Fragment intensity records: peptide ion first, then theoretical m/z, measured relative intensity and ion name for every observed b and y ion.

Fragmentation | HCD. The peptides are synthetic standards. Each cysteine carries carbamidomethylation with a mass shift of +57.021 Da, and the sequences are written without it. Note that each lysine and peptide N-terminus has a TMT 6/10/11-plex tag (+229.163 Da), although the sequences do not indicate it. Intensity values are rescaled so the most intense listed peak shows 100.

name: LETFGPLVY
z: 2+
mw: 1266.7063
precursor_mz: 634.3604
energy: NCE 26
mz: [182.081, 281.150, 472.297, 491.286, 573.345, 720.413, 777.434, 874.487, 987.571, 1086.640]
i: [6, 11, 2, 2, 4, 12, 93, 2, 100, 9]
ion: ["y(1)", "y(2)", "b(2)", "y(4)", "b(3)", "b(4)", "b(5)", "b(6)", "b(7)", "b(8)"]

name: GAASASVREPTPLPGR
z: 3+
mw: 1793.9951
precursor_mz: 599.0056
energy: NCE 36
mz: [175.119, 232.140, 270.169, 287.192, 320.692, 329.193, 358.229, 369.219, 429.266, 442.277, 465.272, 511.791, 516.298, 529.793, 539.330, 561.325, 578.320, 587.335, 604.841, 628.843, 640.378, 674.367, 677.370, 683.875, 733.912, 737.430, 754.913, 773.435, 782.438, 810.949, 866.473, 1256.680]
i: [46, 2, 7, 5, 1, 35, 8, 4, 10, 3, 51, 4, 36, 44, 44, 5, 6, 29, 3, 48, 12, 44, 7, 4, 88, 100, 8, 14, 4, 39, 30, 2]
ion: ["y(1)", "y(2)", "y(5)++", "b(1)", "y(6)++", "y(3)", "b(2)", "y(7)++", "b(3)", "y(4)", "b(8)++", "y(9)++", "b(4)", "b(9)++", "y(5)", "y(10)++", "b(10)++", "b(5)", "y(11)++", "b(11)++", "y(6)", "b(6)", "b(12)++", "y(13)++", "b(13)++", "y(7)", "y(15)++", "b(7)", "b(14)++", "b(15)++", "y(8)", "b(11)"]

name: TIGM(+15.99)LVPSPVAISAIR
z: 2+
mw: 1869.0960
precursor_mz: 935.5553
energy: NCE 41
mz: [175.119, 288.203, 331.218, 359.240, 444.302, 446.272, 457.277, 501.323, 559.356, 630.393, 648.359, 685.397, 729.462, 761.443, 826.515, 860.511, 913.547, 1010.599, 1044.596, 1109.668, 1222.752]
i: [50, 7, 100, 9, 34, 12, 1, 51, 7, 9, 25, 2, 2, 18, 23, 17, 5, 90, 3, 20, 13]
ion: ["y(1)", "y(2)", "b(1)", "y(3)", "b(2)", "y(4)", "y(9)++", "b(3)", "y(5)", "y(6)", "b(4)", "y(13)++", "y(7)", "b(5)", "y(8)", "b(6)", "y(9)", "y(10)", "b(8)", "y(11)", "y(12)"]

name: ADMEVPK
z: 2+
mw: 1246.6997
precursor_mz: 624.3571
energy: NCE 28
mz: [301.207, 376.276, 416.234, 473.328, 547.275, 572.397, 676.317, 701.440, 775.386, 832.480, 947.507]
i: [20, 10, 66, 100, 12, 23, 43, 8, 46, 27, 8]
ion: ["b(1)", "y(1)", "b(2)", "y(2)", "b(3)", "y(3)", "b(4)", "y(4)", "b(5)", "y(5)", "y(6)"]